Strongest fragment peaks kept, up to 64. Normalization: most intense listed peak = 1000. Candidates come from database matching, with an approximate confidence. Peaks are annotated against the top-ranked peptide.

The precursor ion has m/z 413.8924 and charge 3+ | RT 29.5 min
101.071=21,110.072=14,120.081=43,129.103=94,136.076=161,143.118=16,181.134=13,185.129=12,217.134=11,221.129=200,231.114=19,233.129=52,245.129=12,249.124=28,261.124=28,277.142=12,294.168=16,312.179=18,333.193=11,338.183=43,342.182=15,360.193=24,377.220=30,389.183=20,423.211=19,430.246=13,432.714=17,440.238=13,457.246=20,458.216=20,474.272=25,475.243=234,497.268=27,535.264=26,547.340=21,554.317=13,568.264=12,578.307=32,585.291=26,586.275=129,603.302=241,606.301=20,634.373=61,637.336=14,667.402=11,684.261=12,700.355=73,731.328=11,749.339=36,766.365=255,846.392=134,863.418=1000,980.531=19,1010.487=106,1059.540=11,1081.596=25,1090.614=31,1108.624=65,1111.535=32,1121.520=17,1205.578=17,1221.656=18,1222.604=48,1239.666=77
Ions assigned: 136.076 immonium Y, 231.114 b4-NH3(2+), 261.124 y2-NH3, 535.264 b5, 547.340 y4, 578.307 a6, 606.301 b6, 634.373 y5, 1081.596 y9, 1090.614 b10, 1239.666 precursor
Leading candidate: GTRYGASLRKM
Probability correct: 0.90
Chemical formula: C52H90N18O15S
Precursor mass error: -0.0 ppm
Matched intensity: 13%
Bonds covered: 5 of 10
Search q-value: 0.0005
Species: Homo sapiens
Measured neutral mass: 1238.655 Da
Residues the ladder does not order: G1-T2, R3-G5, L8-K10
Likely co-fragmented peptide: KTFPYQHRY [z=3] - 338.183 y2, 377.220 b3, 474.272 b4, 475.243 y3, 603.302 y4, 637.336 b5, 766.365 y5, 863.418 y6, 1010.487 y7, 1111.535 y8

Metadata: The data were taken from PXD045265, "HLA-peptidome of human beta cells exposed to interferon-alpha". The analysed material came from Homo sapiens. The sample: strain: ECN90 beta-cell line; material: pancreatic beta cells; treatment: interferon-alpha; fraction: odd HPLC fractions pool. The peptides under study were measured in the absence of a protease digestion step. The data come from Q Exactive HF.